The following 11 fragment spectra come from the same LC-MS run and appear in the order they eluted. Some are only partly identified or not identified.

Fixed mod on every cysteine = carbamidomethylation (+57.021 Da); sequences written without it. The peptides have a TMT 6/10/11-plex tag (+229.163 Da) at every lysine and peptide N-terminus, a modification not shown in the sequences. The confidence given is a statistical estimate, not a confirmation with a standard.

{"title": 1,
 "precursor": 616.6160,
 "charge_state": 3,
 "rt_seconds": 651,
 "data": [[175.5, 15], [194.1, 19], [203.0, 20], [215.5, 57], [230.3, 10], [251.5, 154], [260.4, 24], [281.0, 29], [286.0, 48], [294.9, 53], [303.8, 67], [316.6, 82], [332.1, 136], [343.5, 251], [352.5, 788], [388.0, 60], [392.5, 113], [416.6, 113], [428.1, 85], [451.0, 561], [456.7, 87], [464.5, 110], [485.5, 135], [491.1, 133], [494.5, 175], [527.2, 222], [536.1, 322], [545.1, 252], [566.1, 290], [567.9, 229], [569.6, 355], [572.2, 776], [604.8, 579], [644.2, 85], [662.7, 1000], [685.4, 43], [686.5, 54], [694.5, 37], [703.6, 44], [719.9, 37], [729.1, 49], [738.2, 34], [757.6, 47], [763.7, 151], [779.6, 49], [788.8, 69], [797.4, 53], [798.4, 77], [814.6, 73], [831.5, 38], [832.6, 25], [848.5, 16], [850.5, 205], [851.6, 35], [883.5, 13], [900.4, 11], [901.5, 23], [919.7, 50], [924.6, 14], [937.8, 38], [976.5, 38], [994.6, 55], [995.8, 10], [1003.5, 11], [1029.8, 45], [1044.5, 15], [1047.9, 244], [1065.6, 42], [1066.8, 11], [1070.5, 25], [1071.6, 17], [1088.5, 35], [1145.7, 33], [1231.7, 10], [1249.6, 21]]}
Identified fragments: 464.5 y4+, 662.7 y6+, 332.1 y6++, 763.7 y7+, 850.5 y8+, 1145.7 y11+, 251.5 b2++, 294.9 b3++, 703.6 b4+, 352.5 b4++, 388.0 b5++, 831.5 b6+, 416.6 b6++, 919.7 y9-H3PO4+, 1047.9 y11-H3PO4+, 686.5 b4-NH3+, 757.6 b5-NH3+, 814.6 b6-NH3+, 451.0 b7-H3PO4++, 491.1 b7-H2O++, 494.5 b8-H3PO4++, 545.1 b9-H3PO4++, 644.2 b11-H3PO4++, 694.5 b12-H3PO4++, 738.2 b13-H3PO4++, 788.8 b14-H3PO4++, 851.6 y8+ 13C
Proposed peptides: {"RDSDAGS(+79.97)STPTTSTR": "85%", "RDSDAGSS(+79.97)TPTTSTR": "10%"}
Localization is not certain.
Modified residues: phosphorylation on S7
Molecular formula: C66[13C]4H120N22[15N]O33P
Backbone bonds with an ion: 9 of 14
Source protein: SWI/SNF-related matrix-associated actin-dependent regulator of chromatin subfamily A member 4 (SMARCA4, P51532)
Taxon: Homo sapiens
Residues whose order the peaks leave open: R1-D2, P10-T11, T12-R15

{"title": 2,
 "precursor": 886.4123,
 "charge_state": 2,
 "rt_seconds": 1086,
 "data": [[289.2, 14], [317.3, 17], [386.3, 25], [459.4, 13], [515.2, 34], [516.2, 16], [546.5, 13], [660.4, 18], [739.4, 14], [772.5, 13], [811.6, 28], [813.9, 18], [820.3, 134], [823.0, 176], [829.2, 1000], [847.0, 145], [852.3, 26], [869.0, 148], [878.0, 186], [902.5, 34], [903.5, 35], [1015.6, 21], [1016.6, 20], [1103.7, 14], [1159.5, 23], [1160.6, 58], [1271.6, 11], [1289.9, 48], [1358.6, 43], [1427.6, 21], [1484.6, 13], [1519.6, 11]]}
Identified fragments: 459.4 y5+, 660.4 y7+, 902.5 y10+, 1015.6 y11+, 317.3 b1+, 1271.6 y14-NH3+, 386.3 b2-H3PO4+, 515.2 b3-H3PO4+, 739.4 b5-H2O+, 772.5 b6-H3PO4+, 852.3 b6-H2O+
Proposed peptides: {"SS(+79.97)EGSLGGQNSGIGGR": "70%", "S(+79.97)SEGSLGGQNSGIGGR": "25%"}
Localization is not certain.
Source protein: LIM domain-containing protein 1 (LIMD1, Q9UGP4)
Taxon: Homo sapiens

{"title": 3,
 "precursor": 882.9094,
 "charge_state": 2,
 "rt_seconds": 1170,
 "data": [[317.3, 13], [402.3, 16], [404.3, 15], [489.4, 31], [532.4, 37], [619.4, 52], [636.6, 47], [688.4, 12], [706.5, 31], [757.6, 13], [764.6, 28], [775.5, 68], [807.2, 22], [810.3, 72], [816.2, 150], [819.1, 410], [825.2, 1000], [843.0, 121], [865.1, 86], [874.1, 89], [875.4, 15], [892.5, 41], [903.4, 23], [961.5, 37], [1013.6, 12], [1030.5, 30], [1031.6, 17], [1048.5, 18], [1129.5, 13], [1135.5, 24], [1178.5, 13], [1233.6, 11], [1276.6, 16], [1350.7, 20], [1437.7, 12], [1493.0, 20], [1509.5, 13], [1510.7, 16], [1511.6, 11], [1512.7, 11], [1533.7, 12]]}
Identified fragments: 402.3 y4+, 489.4 y5+, 636.6 y6+, 764.6 y7+, 892.5 y8+, 317.3 b1+, 404.3 b2+, 532.4 b3+, 706.5 b5+, 1276.6 b9+, 961.5 y9-H3PO4+, 1135.5 y11-H3PO4+, 1350.7 y13-H3PO4+, 688.4 b5-H2O+, 775.5 b6-H3PO4+, 903.4 b7-H3PO4+, 1031.6 b8-H3PO4+, 1493.0 b13-H3PO4+, 874.1 precursor-H2O++
Proposed peptides: {"SSQSSS(+79.97)QQFSGIGR": "95%"}
Modified residues: phosphorylation on S6
Molecular formula: C66[13C]4H115N21[15N]O29P
Backbone bonds with an ion: 9 of 13
Source protein: Probable ATP-dependent RNA helicase DDX17 (DDX17, Q92841)
Taxon: Homo sapiens
Residues whose order the peaks leave open: G11-R14

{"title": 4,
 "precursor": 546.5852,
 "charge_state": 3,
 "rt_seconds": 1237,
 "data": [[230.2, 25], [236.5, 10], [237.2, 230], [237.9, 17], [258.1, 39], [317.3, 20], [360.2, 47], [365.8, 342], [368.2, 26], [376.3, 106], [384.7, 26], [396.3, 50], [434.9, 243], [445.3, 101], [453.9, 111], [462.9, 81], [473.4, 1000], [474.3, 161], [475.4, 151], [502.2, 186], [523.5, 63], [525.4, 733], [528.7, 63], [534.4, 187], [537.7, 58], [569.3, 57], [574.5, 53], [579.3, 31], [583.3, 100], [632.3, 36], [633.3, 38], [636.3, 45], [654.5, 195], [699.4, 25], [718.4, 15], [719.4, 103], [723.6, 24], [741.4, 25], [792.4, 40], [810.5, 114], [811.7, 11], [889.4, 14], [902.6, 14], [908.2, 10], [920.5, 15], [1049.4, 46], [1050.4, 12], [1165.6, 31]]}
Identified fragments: 376.3 y1+, 473.4 y2+, 237.2 y2++, 633.3 y3+, 365.8 y4++, 654.5 b4+, 741.4 b5+, 1165.6 b8+, 583.3 b8++, 579.3 b3-H2O+, 636.3 b4-H2O+, 810.5 b6-H3PO4+, 534.4 b8-H3PO4++, 569.3 a3+, 474.3 y2+ 13C
Proposed peptides: {"S(+79.97)LSGSS(+79.97)PCPK": "50%", "SLS(+79.97)GSS(+79.97)PCPK": "20%", "SLSGS(+79.97)S(+79.97)PCPK": "10%", "S(+79.97)LS(+79.97)GSSPCPK": "5%"}
Localization is not certain.
Source protein: Serine/arginine repetitive matrix protein 2 (SRRM2, Q9UQ35)
Taxon: Homo sapiens

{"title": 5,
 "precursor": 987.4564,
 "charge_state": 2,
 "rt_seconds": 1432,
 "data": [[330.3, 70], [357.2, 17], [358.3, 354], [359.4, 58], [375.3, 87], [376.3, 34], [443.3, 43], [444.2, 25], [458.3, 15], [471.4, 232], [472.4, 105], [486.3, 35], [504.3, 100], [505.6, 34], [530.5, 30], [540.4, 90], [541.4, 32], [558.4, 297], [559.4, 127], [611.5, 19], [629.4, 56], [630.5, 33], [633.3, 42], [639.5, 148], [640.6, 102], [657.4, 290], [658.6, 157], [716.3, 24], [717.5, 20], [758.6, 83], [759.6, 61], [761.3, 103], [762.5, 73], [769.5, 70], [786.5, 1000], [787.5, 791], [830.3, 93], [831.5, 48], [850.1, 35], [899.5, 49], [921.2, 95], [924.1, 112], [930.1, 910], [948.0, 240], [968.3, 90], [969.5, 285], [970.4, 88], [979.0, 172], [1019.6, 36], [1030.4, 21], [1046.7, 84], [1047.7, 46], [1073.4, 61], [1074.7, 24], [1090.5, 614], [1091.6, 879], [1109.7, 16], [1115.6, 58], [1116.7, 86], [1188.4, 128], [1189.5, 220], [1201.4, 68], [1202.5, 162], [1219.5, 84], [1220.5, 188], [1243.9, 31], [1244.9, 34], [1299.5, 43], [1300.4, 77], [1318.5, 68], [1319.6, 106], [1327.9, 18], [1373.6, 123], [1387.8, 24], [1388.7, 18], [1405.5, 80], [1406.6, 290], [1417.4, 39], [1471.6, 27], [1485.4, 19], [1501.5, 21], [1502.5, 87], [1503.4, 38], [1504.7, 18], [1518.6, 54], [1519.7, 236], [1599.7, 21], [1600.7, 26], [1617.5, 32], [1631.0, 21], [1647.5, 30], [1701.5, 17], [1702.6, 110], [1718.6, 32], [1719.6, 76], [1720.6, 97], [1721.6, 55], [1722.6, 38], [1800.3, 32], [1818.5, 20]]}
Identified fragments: 375.3 y3+, 504.3 y4+, 633.3 y5+, 761.3 y6+, 1091.6 y8+, 1188.4 y9+, 358.3 b1+, 471.4 b2+, 558.4 b3+, 657.4 b4+, 786.5 b5+, 1046.7 b7+, 357.2 y3-H2O+, 486.3 y4-H2O+, 830.3 y7-H3PO4+, 1073.4 y8-H2O+, 1090.5 y9-H3PO4+, 1219.5 y10-H3PO4+, 1299.5 y10-H2O+, 1300.4 y10-NH3+, 1318.5 y11-H3PO4+, 1518.6 y13-H3PO4+, 540.4 b3-H2O+, 639.5 b4-H2O+, 769.5 b5-NH3+, 1115.6 b8-H3PO4+, 330.3 a1+, 443.3 a2+, 530.5 a3+, 629.4 a4+, 758.6 a5+, 359.4 b1+ 13C, 559.4 b3+ 13C, 658.6 b4+ 13C, 831.5 y7-H3PO4+ 13C, 1047.7 b7+ 13C
Proposed peptides: {"QLSVEPYS(+79.97)QEEAER": "99%"}
Modified residues: phosphorylation on S8
Molecular formula: C78[13C]4H130N20[15N]O33P
Backbone bonds with an ion: 11 of 13
Source protein: Zinc finger protein 593 (ZNF593, O00488)
Taxon: Homo sapiens
Residues whose order the peaks leave open: A12-R14

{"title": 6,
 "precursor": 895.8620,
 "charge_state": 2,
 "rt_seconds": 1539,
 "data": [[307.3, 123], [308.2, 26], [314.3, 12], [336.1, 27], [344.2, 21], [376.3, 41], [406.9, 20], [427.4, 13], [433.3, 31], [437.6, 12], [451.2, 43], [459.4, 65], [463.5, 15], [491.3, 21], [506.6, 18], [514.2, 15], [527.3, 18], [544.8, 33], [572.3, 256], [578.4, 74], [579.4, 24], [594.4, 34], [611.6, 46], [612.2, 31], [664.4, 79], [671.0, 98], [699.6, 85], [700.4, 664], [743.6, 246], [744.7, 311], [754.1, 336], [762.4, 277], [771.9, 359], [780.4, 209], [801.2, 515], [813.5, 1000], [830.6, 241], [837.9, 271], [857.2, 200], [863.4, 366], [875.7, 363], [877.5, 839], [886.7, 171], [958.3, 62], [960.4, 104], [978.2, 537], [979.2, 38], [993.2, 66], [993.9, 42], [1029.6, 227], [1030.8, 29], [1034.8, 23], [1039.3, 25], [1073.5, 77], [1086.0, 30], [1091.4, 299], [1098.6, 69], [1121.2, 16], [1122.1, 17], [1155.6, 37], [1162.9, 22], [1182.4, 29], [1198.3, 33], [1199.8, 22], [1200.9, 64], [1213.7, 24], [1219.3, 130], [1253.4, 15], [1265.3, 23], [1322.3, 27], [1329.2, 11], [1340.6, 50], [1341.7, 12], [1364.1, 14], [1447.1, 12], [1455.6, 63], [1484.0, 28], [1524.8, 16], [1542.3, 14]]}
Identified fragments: 336.1 y3+, 451.2 y4+, 762.4 y7+, 978.2 y9+, 1091.4 y10+, 1219.3 y11+, 344.2 b1+, 459.4 b2+, 572.3 b3+, 700.4 b4+, 813.5 b5+, 1029.6 b7+, 1340.6 b10+, 1455.6 b11+, 433.3 y4-H2O+, 960.4 y9-H2O+, 993.2 y10-H3PO4+, 1073.5 y10-H2O+, 1098.6 b8-H3PO4+, 1155.6 b9-H3PO4+, 886.7 precursor-H2O++, 979.2 y9+ 13C, 1341.7 b10+ 13C
Proposed peptides: {"NDLQLSES(+79.97)GSDSDD": "95%"}
Modified residues: phosphorylation on S8
Molecular formula: C64[13C]4H109N17[15N]O36P
Backbone bonds with an ion: 8 of 13
Residues whose order the peaks leave open: S6-E7, S8-S10, S12-D14

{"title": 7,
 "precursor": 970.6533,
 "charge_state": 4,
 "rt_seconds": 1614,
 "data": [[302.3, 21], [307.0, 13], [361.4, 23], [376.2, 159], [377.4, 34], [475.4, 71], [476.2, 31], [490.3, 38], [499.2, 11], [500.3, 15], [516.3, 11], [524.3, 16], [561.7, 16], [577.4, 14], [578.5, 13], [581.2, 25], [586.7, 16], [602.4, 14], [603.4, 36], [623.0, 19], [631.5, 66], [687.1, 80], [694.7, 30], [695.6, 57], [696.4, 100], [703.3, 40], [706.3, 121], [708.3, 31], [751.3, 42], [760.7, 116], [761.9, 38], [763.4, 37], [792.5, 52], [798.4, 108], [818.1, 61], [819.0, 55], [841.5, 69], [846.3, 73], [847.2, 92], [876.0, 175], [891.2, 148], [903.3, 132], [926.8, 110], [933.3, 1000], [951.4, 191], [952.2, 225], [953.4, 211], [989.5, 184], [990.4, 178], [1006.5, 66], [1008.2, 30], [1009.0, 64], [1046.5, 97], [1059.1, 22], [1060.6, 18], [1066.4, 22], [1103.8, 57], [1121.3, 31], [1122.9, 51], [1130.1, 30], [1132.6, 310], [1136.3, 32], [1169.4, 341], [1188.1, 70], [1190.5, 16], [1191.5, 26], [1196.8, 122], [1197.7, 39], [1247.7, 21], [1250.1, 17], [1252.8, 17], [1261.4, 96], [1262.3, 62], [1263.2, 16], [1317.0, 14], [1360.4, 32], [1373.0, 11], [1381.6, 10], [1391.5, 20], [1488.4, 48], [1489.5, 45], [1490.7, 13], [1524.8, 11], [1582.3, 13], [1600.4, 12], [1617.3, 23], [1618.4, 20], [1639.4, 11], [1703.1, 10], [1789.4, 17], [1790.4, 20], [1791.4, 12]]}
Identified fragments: 490.3 y4+, 951.4 y7+, 1008.2 y8+, 696.4 y11++, 952.2 y15++, 891.2 y21+++, 933.3 y7-H2O+, 847.2 y14-H3PO4++, 903.3 y15-H3PO4++, 1191.5 b9-H2O+, 1132.6 y28-H2O+++ or y28-NH3+++
Proposed peptides: {"S(+79.97)AAEM(+15.99)YGSSFDLDYNLQRDYYGGMYS(+79.97)FPAR": "15%", "S(+79.97)AAEM(+15.99)YGSSFDLDYNLQRDYYGGMY(+79.97)SFPAR": "15%", "SAAEM(+15.99)Y(+79.97)GSSFDLDYNLQRDYYGGMY(+79.97)SFPAR": "10%", "SAAEM(+15.99)YGS(+79.97)SFDLDYNLQRDYYGGMY(+79.97)SFPAR": "10%", "none of these": "50%"}
Localization is not certain.

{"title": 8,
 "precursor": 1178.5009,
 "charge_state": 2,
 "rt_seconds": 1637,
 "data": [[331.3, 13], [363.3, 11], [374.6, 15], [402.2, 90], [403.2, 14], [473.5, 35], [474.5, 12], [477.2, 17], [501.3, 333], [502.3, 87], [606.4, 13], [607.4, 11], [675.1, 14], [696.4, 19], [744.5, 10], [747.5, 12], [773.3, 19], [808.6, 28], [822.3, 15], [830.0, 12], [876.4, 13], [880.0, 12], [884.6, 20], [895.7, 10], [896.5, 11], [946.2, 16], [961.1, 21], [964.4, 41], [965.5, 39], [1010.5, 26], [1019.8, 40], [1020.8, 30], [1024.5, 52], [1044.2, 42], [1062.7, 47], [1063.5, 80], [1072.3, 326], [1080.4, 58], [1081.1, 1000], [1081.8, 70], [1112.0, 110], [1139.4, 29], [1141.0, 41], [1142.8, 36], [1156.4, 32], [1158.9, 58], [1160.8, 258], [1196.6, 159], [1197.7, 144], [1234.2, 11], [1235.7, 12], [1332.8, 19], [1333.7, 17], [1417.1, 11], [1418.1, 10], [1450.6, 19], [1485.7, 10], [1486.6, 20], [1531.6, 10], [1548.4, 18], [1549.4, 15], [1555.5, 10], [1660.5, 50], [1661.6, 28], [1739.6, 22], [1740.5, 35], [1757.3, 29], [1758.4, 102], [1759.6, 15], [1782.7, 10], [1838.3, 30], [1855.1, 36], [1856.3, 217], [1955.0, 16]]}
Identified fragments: 1758.4 y15+, 402.2 b2+, 501.3 b3+, 808.6 b6+, 1024.5 b8+, 1196.6 b10+, 1450.6 y13-H3PO4+, 1660.5 y15-H3PO4+, 1740.5 y15-H2O+, 964.4 y18-H3PO4++, 1063.5 b9-H2O+, 1485.7 b13-H3PO4+, 473.5 a3+, 403.2 b2+ 13C, 502.3 b3+ 13C, 1197.7 b10+ 13C, 1759.6 y15+ 13C
Proposed peptides: {"TAVPPLSEGDGYS(+79.97)S(+79.97)ENTSR": "90%"}
Modified residues: phosphorylation on S13 and phosphorylation on S14
Molecular formula: C89[13C]4H149N24[15N]O42P2
Backbone bonds with an ion: 6 of 18
Source protein: Histone-lysine N-methyltransferase SETD2 (SETD2, Q9BYW2)
Taxon: Homo sapiens
Residues whose order the peaks leave open: T1-A2, P5-L6, S7-E8, G9-D10, G11-R19

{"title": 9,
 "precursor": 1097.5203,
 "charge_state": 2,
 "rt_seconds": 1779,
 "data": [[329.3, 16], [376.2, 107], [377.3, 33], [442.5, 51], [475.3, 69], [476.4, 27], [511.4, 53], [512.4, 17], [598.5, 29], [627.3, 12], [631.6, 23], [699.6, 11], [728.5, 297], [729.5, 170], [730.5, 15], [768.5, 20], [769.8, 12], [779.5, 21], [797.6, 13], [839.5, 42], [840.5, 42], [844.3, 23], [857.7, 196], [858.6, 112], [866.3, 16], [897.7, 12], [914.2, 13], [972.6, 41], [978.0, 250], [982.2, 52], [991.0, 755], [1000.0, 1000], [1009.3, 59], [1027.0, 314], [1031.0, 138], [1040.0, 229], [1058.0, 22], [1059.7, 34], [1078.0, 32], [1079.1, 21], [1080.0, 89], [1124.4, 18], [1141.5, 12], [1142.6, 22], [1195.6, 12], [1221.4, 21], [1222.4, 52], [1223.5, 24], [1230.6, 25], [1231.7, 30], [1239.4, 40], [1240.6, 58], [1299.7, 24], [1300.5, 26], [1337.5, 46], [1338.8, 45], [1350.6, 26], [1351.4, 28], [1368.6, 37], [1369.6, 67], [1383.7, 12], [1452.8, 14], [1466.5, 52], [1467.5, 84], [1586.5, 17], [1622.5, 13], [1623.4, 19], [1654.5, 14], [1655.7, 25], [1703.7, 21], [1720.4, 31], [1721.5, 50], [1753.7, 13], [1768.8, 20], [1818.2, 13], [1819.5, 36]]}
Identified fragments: 376.2 y1+, 475.3 y2+, 631.6 y4+, 728.5 y5+, 857.7 y6+, 972.6 y7+, 1230.6 y9+, 442.5 b2+, 1222.4 b8+, 1337.5 b9+, 1466.5 b10+, 839.5 y6-H2O+, 1299.7 y10-H3PO4+, 511.4 b3-H3PO4+, 598.5 b4-H3PO4+, 699.6 b5-H3PO4+, 779.5 b5-H2O+, 866.3 b6-H3PO4+, 1124.4 b8-H3PO4+, 1239.4 b9-H3PO4+, 1368.6 b10-H3PO4+, 377.3 y1+ 13C, 476.4 y2+ 13C, 512.4 b3-H3PO4+ 13C, 729.5 y5+ 13C, 858.6 y6+ 13C, 1223.5 b8+ 13C
Proposed peptides: {"VLS(+79.97)STS(+79.97)EEDEPGVVK": "70%", "VLSS(+79.97)TS(+79.97)EEDEPGVVK": "15%", "VLS(+79.97)ST(+79.97)SEEDEPGVVK": "5%"}
Localization is not certain.
Source protein: Nuclear receptor coactivator 7 (NCOA7, Q8NI08)
Taxon: Homo sapiens

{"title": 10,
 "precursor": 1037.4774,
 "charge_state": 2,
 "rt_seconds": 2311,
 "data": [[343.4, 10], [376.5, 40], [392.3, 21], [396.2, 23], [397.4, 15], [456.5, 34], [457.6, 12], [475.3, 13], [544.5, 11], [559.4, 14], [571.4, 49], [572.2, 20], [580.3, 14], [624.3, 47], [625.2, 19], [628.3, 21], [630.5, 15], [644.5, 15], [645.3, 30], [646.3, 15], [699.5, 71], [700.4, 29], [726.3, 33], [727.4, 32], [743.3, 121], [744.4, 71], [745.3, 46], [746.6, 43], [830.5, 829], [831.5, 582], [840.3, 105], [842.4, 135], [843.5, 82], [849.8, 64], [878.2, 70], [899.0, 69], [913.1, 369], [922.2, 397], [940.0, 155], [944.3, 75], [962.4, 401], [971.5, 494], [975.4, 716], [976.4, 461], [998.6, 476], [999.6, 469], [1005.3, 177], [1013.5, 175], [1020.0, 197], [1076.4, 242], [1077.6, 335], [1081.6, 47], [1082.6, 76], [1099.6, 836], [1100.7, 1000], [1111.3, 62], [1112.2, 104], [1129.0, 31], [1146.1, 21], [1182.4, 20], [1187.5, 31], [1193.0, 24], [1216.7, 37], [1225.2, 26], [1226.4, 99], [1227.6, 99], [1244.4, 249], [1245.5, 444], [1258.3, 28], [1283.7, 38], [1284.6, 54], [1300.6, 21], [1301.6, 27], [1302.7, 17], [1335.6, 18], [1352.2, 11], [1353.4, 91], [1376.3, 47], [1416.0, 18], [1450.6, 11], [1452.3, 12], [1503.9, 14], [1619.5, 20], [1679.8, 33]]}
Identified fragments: 396.2 y3+, 624.3 y5+, 878.2 y7+, 975.4 y8+, 1076.4 y9+, 1244.4 y11+, 456.5 b2+, 571.4 b3+, 699.5 b4+, 830.5 b5+, 998.6 b7+, 1099.6 b8+, 1283.7 b10+, 1081.6 b8-H2O+, 1082.6 b8-NH3+, 457.6 b2+ 13C, 572.2 b3+ 13C, 625.2 y5+ 13C, 700.4 b4+ 13C, 976.4 y8+ 13C
Proposed peptides: {"ILDQMPATPSS(+79.97)PMYVD": "95%"}
Modified residues: phosphorylation on S11
Molecular formula: C85[13C]4H142N18[15N]O31PS2
Backbone bonds with an ion: 10 of 15
Source protein: Dual specificity mitogen-activated protein kinase kinase 4 (MAP2K4, P45985)
Taxon: Homo sapiens
Residues whose order the peaks leave open: I1-L2, P6-A7, P12-M13, Y14-D16

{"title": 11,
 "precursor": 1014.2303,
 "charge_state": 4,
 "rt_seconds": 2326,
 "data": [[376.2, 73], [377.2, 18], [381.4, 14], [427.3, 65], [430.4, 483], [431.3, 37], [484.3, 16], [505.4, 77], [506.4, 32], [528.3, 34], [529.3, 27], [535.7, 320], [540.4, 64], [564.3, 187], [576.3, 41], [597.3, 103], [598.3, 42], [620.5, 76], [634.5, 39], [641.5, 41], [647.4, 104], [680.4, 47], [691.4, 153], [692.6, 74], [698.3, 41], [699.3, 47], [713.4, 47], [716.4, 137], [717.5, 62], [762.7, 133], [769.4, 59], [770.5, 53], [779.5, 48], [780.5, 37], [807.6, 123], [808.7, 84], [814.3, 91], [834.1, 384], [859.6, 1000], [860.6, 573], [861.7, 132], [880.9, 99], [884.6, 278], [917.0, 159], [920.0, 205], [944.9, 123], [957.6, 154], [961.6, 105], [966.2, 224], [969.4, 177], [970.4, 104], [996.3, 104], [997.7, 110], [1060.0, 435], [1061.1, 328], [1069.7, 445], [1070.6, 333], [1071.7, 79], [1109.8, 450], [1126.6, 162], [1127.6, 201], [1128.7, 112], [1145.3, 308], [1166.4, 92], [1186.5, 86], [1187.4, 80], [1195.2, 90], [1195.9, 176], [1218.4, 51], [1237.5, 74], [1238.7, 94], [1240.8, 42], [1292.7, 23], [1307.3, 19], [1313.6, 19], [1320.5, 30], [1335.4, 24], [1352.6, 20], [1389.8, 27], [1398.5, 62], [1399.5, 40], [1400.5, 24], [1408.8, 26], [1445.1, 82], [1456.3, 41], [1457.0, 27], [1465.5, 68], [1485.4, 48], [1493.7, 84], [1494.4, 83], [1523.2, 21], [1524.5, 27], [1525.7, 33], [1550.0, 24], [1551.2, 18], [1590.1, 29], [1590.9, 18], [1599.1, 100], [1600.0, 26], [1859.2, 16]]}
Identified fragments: 376.2 y1+, 505.4 y2+, 634.5 y3+, 691.4 y4+, 859.6 y6+, 430.4 y6++, 1069.7 y8+, 535.7 y8++, 1126.6 y9+, 620.5 y10++, 969.4 y17++, 1445.1 y26++, 576.3 b3+, 647.4 b4+, 814.3 b5+, 1166.4 b9+, 1237.5 b10+, 1195.2 b21++, 716.4 b5-H3PO4+, 997.7 b8-H3PO4+, 377.2 y1+ 13C, 506.4 y2+ 13C, 692.6 y4+ 13C, 717.5 b5-H3PO4+ 13C, 860.6 y6+ 13C, 1070.6 y8+ 13C
Proposed peptides: {"CGEAS(+79.97)PPSAACGS(+79.97)PASQLVATPSLELGPIPAGEEK": "25%", "CGEAS(+79.97)PPSAACGSPASQLVAT(+79.97)PSLELGPIPAGEEK": "25%", "CGEAS(+79.97)PPSAACGSPAS(+79.97)QLVATPSLELGPIPAGEEK": "20%", "CGEAS(+79.97)PPSAACGSPASQLVATPS(+79.97)LELGPIPAGEEK": "10%", "none of these": "20%"}
Localization is not certain.
Source protein: Microtubule-associated protein 1S (MAP1S, Q66K74)
Taxon: Homo sapiens

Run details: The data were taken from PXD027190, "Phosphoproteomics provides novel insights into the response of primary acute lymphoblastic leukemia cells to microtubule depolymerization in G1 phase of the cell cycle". Origin (species): Homo sapiens. Sample details: strain: ALL-5 primary acute lymphoblastic leukemia cells; material: cells (G1 phase, elutriated); health: acute lymphoblastic leukemia; medium: Iscove's Modified Dulbecco's Medium with supplements; extract: phosphopeptide enriched (TiO2 and Fe-NTA). enzyme=trypsin. Run on Orbitrap Fusion Lumos. Fragment m/z values are accurate only to about 0.5.